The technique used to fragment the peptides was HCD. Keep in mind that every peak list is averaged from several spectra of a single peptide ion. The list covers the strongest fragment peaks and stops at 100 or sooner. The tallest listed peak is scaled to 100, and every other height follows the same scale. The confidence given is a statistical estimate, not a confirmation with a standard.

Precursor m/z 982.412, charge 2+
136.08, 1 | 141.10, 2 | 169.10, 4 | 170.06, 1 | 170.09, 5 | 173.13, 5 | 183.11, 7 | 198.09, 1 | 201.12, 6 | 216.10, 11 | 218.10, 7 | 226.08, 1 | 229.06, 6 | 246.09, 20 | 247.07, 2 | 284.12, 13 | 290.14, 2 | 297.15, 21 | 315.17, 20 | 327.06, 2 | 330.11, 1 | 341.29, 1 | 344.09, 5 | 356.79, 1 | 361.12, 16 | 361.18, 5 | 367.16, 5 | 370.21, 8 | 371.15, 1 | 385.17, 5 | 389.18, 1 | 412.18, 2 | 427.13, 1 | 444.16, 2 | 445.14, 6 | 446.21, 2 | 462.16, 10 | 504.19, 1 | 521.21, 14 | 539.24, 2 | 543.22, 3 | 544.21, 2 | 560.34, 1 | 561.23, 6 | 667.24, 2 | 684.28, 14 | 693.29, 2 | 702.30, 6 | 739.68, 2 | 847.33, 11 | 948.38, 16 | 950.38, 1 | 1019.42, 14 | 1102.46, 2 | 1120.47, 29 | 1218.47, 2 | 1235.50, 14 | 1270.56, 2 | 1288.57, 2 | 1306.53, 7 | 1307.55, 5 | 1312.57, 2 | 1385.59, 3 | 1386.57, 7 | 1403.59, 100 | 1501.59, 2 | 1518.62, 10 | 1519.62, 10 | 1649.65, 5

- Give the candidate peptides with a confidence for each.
  VTNMDPADTATYYC(cam)ARD, 0.99

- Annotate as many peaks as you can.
  1403.59,y12
1120.47,y9
297.15,b3-H2O
246.09,internal NM
315.17,b3
948.38,y7
361.12,internal NMD
684.28,y5
1019.42,y8
1235.50,y10
521.21,y4
284.12,internal DPA
847.33,y6
216.10,internal TN
1519.62,y13 13C
462.16,internal TNMD
1518.62,y13
183.11,b2-H2O
1306.53,y11
218.10,internal NM-CO
1386.57,y12-NH3
201.12,b2
702.30,y12^2
561.23,b5
173.13,a2
361.18,y3
1307.55,y11 13C
1649.65,y14
385.17,internal PADT
169.10,internal PA
1385.59,y12-H2O
543.22,b5-H2O
1501.59,y13-NH3
1102.46,y9-H2O
290.14,y2
141.10,internal PA-CO
1218.47,y10-NH3
693.29,y12-H2O^2
544.21,b5-NH3
446.21,b4
247.07,internal MD
504.19,y4-NH3
198.09,internal TN-H2O
136.08,Y immonium

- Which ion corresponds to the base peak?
  The ion observed at m/z 1403.59 is y12. It represents the last 12 residues (PADTATYYCARD), charge 1+.

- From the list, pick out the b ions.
  b2, b3, b4 and b5.